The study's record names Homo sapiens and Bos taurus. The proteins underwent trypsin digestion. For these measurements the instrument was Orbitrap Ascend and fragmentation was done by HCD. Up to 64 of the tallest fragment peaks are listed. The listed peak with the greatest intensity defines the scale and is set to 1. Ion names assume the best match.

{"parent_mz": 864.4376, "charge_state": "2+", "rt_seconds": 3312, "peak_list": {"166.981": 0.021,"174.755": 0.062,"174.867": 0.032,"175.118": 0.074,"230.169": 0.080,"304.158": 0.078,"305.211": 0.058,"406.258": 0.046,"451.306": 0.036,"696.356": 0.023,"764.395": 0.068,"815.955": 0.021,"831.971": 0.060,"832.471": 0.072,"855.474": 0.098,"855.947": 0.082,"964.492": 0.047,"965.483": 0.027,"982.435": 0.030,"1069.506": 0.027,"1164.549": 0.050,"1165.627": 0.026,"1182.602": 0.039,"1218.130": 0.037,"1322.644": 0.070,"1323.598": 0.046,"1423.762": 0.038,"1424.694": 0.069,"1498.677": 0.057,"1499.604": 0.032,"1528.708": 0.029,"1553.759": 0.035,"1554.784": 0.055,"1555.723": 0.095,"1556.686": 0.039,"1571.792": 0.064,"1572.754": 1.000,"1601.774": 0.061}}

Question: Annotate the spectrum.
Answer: 175.118 = y1 +R, 304.158 = y2 +E, 964.492 = y8, 1164.549 = y10 +AE, 1322.644 = y12 +GT, 406.258 = b1 +[+304.2071]-T, 764.395 = b5, 1069.506 = b8 +MSS, 1182.602 = b9 +I, 1424.694 = b11 +LE, 1553.759 = b12 +E, 305.211 = tag ion

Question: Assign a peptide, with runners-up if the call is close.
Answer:
1) [+304.2071]-TGTAEMSSILEER (confidence 99%)

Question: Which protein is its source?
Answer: ATP synthase F(1) complex subunit alpha, mitochondrial (ATP5F1A, P25705, Homo sapiens), residues 46 to 58.

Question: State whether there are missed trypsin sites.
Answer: Count: 0.

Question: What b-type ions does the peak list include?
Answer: b1, b5, b8, b9, b11 and b12.

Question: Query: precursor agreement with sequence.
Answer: The error is -7.3 ppm, given a calculated m/z of 864.4439.